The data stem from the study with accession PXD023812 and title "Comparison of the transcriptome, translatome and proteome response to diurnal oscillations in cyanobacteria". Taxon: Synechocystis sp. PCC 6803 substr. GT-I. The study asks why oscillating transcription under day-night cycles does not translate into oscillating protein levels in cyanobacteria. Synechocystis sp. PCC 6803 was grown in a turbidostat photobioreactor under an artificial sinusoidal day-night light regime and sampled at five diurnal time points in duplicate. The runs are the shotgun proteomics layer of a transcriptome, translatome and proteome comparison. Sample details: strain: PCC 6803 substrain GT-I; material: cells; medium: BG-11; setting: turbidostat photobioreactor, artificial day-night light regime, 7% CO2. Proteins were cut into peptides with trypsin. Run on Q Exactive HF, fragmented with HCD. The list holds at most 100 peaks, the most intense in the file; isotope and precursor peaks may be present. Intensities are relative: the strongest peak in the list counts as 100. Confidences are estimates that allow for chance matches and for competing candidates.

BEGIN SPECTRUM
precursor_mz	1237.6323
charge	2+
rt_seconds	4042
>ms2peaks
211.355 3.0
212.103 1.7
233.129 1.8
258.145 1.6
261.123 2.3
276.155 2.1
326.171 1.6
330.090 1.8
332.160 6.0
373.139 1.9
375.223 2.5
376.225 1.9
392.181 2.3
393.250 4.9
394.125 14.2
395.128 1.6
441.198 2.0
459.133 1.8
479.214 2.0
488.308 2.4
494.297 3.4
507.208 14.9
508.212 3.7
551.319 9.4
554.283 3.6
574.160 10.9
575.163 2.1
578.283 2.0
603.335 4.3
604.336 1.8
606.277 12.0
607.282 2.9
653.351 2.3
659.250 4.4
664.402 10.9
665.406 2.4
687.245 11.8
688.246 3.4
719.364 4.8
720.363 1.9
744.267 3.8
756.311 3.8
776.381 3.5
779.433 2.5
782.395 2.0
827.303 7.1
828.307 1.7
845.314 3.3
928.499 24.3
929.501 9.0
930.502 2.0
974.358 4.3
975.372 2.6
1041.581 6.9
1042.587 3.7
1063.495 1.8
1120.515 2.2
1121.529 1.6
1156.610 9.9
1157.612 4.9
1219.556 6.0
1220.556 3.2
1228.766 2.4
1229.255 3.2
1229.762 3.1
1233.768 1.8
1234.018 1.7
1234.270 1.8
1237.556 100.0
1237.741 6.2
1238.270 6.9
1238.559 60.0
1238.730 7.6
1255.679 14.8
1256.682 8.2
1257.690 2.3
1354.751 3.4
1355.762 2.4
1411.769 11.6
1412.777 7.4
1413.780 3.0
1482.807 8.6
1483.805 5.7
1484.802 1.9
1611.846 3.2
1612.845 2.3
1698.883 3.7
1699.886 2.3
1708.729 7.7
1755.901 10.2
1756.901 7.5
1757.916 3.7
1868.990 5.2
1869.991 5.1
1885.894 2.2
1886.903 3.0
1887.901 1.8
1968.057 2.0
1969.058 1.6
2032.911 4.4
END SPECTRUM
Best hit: DDYIVLGSEAGVVDLPEVDIVEK (99%)
Modifications: none
Precursor mass error: +1.0 ppm
Annotation: 928.499 -> y8; 507.208 -> b4; 1255.679 -> y11; 394.125 -> b3; 606.277 -> b5; 1411.769 -> y13; 1755.901 -> y17; 1156.610 -> y10; 929.501 -> y8 isotope; 1482.807 -> y14; 1256.682 -> y11 isotope; 1756.901 -> y17 isotope; 1412.777 -> y13 isotope; 1041.581 -> y9; 1483.805 -> y14 isotope; 1868.990 -> y18; 1869.991 -> y18 isotope; 1157.612 -> y10 isotope; 719.364 -> b6; 603.335 -> y5; 508.212 -> b4 isotope; 1042.587 -> y9 isotope; 1757.916 -> y17 2nd isotope; 1698.883 -> y16; 554.283 -> internal-PEVDI; 776.381 -> b7; 1354.751 -> y12; 1611.846 -> y15; 1413.780 -> y13 2nd isotope; 607.282 -> b5 isotope; 375.223 -> y3; 488.308 -> y4; 1355.762 -> y12 isotope; 1612.845 -> y15 isotope; 1699.886 -> y16 isotope; 392.181 -> internal-DYI; 653.351 -> internal-PEVDIV; 1257.690 -> y11 2nd isotope; 1120.515 -> b11; 276.155 -> y2; 578.283 -> a5; 479.214 -> a4; 930.502 -> y8 2nd isotope; 1968.057 -> y19; 441.198 -> internal-PEVD; 376.225 -> internal-YIV; 1484.802 -> y14 2nd isotope; 720.363 -> b6 isotope; 1063.495 -> b10; 604.336 -> y5 isotope; 395.128 -> b3 isotope; 258.145 -> y2-H2O; 1969.058 -> y19 isotope; 326.171 -> internal-DLP